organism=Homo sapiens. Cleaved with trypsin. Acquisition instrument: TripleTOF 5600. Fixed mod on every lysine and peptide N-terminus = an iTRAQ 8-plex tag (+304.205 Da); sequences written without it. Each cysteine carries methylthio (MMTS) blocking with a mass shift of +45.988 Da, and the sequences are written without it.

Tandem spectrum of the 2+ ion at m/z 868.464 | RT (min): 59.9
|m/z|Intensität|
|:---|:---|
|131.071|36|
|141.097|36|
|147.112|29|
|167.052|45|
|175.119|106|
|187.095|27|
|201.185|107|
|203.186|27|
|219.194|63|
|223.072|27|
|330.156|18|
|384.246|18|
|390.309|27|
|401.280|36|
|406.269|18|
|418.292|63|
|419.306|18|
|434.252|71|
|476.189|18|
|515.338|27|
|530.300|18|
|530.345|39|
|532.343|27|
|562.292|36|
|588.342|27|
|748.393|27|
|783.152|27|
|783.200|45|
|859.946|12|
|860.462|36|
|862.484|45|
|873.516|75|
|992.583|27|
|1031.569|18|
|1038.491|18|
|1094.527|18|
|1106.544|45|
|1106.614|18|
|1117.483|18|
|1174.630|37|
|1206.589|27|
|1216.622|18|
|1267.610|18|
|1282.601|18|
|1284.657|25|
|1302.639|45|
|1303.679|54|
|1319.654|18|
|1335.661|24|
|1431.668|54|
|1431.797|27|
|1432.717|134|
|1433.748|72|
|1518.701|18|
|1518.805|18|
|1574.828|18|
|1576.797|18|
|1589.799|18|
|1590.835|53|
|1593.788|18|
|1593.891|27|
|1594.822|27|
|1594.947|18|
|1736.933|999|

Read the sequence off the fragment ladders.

With m/z 868.464 and charge 2+, the precursor has a neutral mass of 1734.913 Da.

y series | from C-terminus | start H2O + H+ (19.018):
y1 175.119: +156.101 = R
y3 401.280: +226.161 = tentatively L/I + L/I
y 873.516: +472.236 = an open gap
y 1174.630: +301.114 = perhaps D + W (order unknown)
Gap between the last y ion and the whole peptide (MH+): 561.29 = perhaps E + Q, after taking off the terminal +304.21 (order unknown)

b series, N-terminal residue first, counted from a proton (1.007):
b1 434.252: +433.245 = E with the terminal +304.21
b3 748.393: +314.141 = perhaps Q + W (order unknown)
b 1206.589: +458.196 = an open gap

Between the cleavages of b 434.252 and y 1174.630, by the precursor mass: 128.05 = Q
Between the cleavages of b 748.393 and y 1174.630, by the precursor mass: 186.10 = W
Between the cleavages of b 748.393 and y 873.516, by the precursor mass: 115.02 = D
Between the cleavages of b 1206.589 and y 873.516, by the precursor mass: 343.18 = an open gap
Between the cleavages of b 1206.589 and y 401.280, by the precursor mass: 129.06 = E

These steps get as far as EQWD(343.18 Da)E(226.161 Da)R, leaving the gaps open.

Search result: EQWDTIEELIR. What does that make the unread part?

The gap of 343.18 is TIE, calculated 343.174.
The gap of 226.161 is LI, calculated 226.168.
Calculated mass 1734.910 Da; observed 1734.913 Da.

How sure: near certain
Identified fragments: 175.119 (y1); 873.516 (y7); 434.252 (b1); 1431.668 (b9-17); 1174.630 (y9); 401.280 (y3); 748.393 (b3); 1206.589 (b7); 1284.657 (y10-18); 1335.661 (b8); 859.946 (precursor-17^2)